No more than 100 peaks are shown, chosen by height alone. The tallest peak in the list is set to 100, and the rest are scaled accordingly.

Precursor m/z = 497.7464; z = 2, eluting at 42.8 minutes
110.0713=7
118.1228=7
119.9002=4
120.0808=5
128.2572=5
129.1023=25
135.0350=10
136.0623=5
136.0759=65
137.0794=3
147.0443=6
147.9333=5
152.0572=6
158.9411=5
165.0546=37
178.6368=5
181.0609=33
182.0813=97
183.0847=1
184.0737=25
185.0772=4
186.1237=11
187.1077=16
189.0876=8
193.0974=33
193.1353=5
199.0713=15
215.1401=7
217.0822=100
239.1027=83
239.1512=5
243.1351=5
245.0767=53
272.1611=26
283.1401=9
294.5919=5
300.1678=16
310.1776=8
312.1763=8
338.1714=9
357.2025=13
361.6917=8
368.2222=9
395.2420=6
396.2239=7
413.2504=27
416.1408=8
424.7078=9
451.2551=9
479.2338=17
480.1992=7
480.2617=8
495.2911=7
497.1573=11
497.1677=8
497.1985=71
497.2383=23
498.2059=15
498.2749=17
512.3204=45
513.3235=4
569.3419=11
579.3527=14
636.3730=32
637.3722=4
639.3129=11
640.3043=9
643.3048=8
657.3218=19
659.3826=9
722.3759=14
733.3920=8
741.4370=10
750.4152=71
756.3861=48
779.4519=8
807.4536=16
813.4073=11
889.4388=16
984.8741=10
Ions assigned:
- y1, 182.08
- y2, 239.10
- y3, 338.17
- y4, 451.26
- y5, 579.35
- y6, 636.37
- y7, 750.42
- b2, 245.08
- b4, 416.14
- b6, 657.32
- b7, 756.39
- b8, 813.41
- y6-NH3^2+, 310.18
- y7-NH3, 733.39
- b6-H2O, 639.31
- a2, 217.08
- int GK, 186.12
- int NGK, 300.17
- int NGKI, 413.25
- immonium Y, 136.08
- immonium Y M+1, 137.08
- y1 M+1, 183.08
- y6 M+1, 637.37
Assignment: DENGKIVGY
Conf.: confident, 99%
Precursor error: +1.5 ppm
Explained intensity: 49%
Backbone bonds with an ion: 7 of 8
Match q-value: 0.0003
Measured neutral mass: 993.478 Da
Stretches of unproven order: D1-E2

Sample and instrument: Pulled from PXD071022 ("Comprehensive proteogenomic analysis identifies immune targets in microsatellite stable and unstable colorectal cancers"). Species sampled: Homo sapiens. A protease was not used on the sample before the peptides were measured. The measurements were made on Orbitrap Ascend.